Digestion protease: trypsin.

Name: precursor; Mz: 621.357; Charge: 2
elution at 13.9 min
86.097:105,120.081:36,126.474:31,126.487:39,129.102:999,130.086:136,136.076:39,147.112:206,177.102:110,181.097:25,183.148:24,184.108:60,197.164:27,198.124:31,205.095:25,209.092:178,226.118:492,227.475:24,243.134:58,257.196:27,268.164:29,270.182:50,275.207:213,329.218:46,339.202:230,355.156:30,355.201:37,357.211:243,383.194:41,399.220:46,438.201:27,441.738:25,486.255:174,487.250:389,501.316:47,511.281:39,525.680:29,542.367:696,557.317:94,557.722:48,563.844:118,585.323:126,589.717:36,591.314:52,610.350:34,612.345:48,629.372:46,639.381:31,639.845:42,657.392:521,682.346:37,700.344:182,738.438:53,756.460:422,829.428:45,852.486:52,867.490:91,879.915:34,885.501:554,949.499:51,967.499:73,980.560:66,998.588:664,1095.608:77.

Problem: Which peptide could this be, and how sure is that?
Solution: DKLEVN(deam)GPIKK, probability 0.99

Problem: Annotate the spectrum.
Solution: y1 = 147.112, y2 = 275.207, y5 = 542.367, y6 = 657.392, y7 = 756.460, y8 = 885.501, y9 = 998.588, y10^2 = 563.844, b3 = 357.211, b4 = 486.255, b5 = 585.323, b6 = 700.344, b9 = 967.499, b10 = 1095.608, y1-H2O = 129.102, y1-NH3 = 130.086, y2-H2O = 257.196, y8-H2O = 867.490, b2-H2O = 226.118, b3-H2O = 339.202, b9-H2O = 949.499, a3 = 329.218, int. LE = 243.134, int. GPI = 268.164, int. N(deam)GPI = 383.194, imm(L/I) = 86.097